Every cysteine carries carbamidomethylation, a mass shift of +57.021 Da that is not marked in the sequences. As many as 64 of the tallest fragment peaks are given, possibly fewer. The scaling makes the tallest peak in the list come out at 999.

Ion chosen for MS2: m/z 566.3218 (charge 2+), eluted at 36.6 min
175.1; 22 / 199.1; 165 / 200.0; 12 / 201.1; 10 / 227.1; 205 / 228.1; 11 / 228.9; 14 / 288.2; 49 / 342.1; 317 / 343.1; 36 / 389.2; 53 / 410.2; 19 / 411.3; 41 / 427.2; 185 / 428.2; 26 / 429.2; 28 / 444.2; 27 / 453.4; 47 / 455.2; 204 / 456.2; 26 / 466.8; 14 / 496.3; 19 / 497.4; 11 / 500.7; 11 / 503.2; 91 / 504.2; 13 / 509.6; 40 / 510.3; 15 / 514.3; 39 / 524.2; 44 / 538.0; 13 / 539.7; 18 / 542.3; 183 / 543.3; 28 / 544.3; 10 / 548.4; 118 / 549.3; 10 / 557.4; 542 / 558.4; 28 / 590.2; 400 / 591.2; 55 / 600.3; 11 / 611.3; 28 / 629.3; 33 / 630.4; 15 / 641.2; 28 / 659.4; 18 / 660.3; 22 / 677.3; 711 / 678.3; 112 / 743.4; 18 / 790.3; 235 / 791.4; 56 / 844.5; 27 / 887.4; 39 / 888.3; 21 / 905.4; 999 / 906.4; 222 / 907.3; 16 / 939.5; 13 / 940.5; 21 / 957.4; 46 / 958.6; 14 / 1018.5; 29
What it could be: {"LLDLSSNTLR": "very high"}
Calculated monoisotopic mass: 1130.6295 Da; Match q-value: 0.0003; Observed mass: 1130.629 Da
Matched peaks: [(175.1, "y1+"), (288.2, "y2+"), (389.2, "y3+"), (503.2, "y4+"), (590.2, "y5+"), (677.3, "y6+"), (790.3, "y7+"), (905.4, "y8+"), (1018.5, "y9+"), (227.1, "b2+"), (342.1, "b3+"), (455.2, "b4+"), (542.3, "b5+"), (629.3, "b6+"), (743.4, "b7+"), (844.5, "b8+"), (957.4, "b9+"), (660.3, "y6-NH3+"), (887.4, "y8-H2O+"), (524.2, "b5-H2O+"), (611.3, "b6-H2O+"), (940.5, "b9-NH3+"), (199.1, "a2+"), (427.2, "a4+"), (514.3, "a5+"), (557.4, "precursor-H2O++"), (456.2, "b4+ isotope"), (504.2, "y4+ isotope"), (543.3, "b5+ isotope"), (591.2, "y5+ isotope"), (630.4, "b6+ isotope"), (678.3, "y6+ isotope"), (791.4, "y7+ isotope"), (906.4, "y8+ isotope"), (958.6, "b9+ isotope")]

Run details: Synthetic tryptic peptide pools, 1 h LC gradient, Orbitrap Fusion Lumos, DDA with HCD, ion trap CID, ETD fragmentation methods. The sample: run type: standard; material: synthetic tryptic peptide pool. Ion dissociation was performed by CID. MS2 resolution: low (0.5 m/z tolerance). Material: synthetic peptides.